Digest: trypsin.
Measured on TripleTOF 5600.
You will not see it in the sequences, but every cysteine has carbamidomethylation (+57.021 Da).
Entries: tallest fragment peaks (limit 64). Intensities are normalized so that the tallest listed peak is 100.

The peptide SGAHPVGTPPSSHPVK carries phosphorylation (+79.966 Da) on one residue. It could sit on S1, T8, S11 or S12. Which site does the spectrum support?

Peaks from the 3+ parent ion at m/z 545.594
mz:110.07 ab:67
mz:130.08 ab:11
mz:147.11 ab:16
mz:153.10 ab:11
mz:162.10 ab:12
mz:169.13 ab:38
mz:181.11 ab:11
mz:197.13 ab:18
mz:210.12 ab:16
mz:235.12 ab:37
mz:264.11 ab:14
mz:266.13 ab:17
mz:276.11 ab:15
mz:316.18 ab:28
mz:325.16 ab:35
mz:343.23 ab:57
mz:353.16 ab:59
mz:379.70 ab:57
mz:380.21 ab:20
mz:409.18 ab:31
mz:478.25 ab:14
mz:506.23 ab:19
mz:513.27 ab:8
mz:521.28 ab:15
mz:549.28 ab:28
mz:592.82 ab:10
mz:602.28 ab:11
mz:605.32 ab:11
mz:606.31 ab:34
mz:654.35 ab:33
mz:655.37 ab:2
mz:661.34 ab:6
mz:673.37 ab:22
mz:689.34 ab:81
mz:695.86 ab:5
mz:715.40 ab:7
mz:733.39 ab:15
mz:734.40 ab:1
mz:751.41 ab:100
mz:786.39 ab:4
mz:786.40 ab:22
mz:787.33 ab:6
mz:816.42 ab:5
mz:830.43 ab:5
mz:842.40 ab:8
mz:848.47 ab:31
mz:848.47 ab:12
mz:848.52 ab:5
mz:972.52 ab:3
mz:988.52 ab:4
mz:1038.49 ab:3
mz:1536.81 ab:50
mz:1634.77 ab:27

The site is T8, that is, SGAHPVGT(+79.97)PPSSHPVK. With the modification on T8 there is a fit to y6 at 654.35, y7 at 751.41 and y8 at 848.47; with it on S11 there is not. A fit to y6 at 654.35, y7 at 751.41 and y8 at 848.47 is obtained with T8 and not with S12. Supporting ion data: b4 at 353.16, b6 at 549.28 and b7 at 606.31. Fit: T8, not S1.

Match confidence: 99%
Explained peaks: 110.07 imm(H); 130.08 y1-NH3; 147.11 y1; 169.13 internal PV-CO; 197.13 internal PV; 235.12 internal HP; 325.16 a4; 343.23 y3; 353.16 b4; 506.23 y9-H2O++; 521.28 a6; 549.28 b6; 592.82 y12-H3PO4++; 606.31 b7; 654.35 y6; 689.34 b8-H3PO4; 695.86 b15-H3PO4++; 733.39 y7-H2O; 751.41 y7; 786.39 b9-H3PO4; 848.47 y8; 988.52 y10-H3PO4; 1634.77 precursor